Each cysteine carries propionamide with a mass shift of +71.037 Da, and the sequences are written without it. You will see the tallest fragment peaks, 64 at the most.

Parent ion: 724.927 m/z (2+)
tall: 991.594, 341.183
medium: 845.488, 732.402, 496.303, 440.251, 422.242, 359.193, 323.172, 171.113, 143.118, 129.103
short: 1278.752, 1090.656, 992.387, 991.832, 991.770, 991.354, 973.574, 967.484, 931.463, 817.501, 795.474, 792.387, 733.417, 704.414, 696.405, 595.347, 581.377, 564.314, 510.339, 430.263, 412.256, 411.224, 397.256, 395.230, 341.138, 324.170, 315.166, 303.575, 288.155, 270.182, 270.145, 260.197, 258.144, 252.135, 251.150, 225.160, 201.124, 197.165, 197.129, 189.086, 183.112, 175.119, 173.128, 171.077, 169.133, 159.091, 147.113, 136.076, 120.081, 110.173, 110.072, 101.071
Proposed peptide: AVSTVPVVDALHLK
P(correct): 99%
Modified residues: none
Elemental formula: C66H113N17O19
Calculated monoisotopic mass: 1447.8399 Da
Share of listed intensity explained: 68%
Backbone bonds with an ion: 11 of 13
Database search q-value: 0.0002
Measured neutral mass: 1447.839 Da
Order not shown by the fragments: A1-V2, P6-V7
Assigned peaks: 110.072 (imm H), 129.103 (y1-H2O), 143.118 (a2), 147.113 (y1), 169.133 (int VP-CO), 171.077 (int ST-H2O), 171.113 (b2), 173.128 (int TV-CO), 183.112 (int TV-H2O), 189.086 (int ST), 197.129 (int VP), 201.124 (int TV), 251.150 (int LH), 258.144 (b3), 260.197 (y2), 270.145 (int VST-H2O), 288.155 (int VST), 341.183 (b4-H2O), 359.193 (b4), 397.256 (y3), 411.224 (int PVVD), 440.251 (b5-H2O), 496.303 (y9++), 510.339 (y4), 581.377 (y5), 595.347 (int PVVDAL), 696.405 (y6), 795.474 (y7), 973.574 (y9-H2O), 991.594 (y9), 1090.656 (y10), 1278.752 (y12)

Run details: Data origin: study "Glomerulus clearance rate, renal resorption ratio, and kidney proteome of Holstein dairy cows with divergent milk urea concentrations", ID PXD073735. Sample: Bos taurus. Protein cleavage by trypsin. Instrument: Q Exactive HF.